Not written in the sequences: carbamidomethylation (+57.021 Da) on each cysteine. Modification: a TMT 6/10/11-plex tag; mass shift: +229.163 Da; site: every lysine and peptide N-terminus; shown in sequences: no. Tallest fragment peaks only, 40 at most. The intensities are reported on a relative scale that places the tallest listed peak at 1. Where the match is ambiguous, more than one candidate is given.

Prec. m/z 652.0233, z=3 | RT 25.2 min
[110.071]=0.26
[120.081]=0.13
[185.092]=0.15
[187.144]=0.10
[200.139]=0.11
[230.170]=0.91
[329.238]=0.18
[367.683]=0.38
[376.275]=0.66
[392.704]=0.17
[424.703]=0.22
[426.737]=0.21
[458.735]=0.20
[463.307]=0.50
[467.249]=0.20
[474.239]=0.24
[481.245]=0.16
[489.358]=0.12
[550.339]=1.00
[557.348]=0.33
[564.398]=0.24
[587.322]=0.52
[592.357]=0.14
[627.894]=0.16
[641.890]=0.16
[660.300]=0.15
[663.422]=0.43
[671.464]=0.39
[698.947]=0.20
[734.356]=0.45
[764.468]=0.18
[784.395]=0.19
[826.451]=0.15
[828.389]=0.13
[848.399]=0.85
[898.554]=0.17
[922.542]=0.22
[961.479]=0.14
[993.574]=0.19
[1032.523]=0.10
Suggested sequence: EDLM(ox)NIAGTTLSSK
ID confidence: 99%
Modified residues: oxidation on M4
Elemental formula: C77[13C]8H146N18[15N]2O29S
Explained intensity: 56%
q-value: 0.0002
Stretches of unproven order: E1-D2, G8-T9
Ions assigned: intact tag = 230.17, y1+ = 376.28, y2+ = 463.31, b2+ = 474.24, y3+ = 550.34, b3+ = 587.32, y4+ = 663.42, b4+ = 734.36, y5+ = 764.47, b5+ = 848.40, y7+ = 922.54, b6+ = 961.48, y8+ = 993.57, b7+ = 1032.52

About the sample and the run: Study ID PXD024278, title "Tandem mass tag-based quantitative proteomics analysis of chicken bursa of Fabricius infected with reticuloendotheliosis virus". The sample was sourced from Gallus gallus. Sample details: strain: specific-pathogen-free chicken; material: bursa of Fabricius; fraction: 5. Enzymatic digestion was performed using trypsin. Instrument and fragmentation method: Q Exactive Plus, HCD.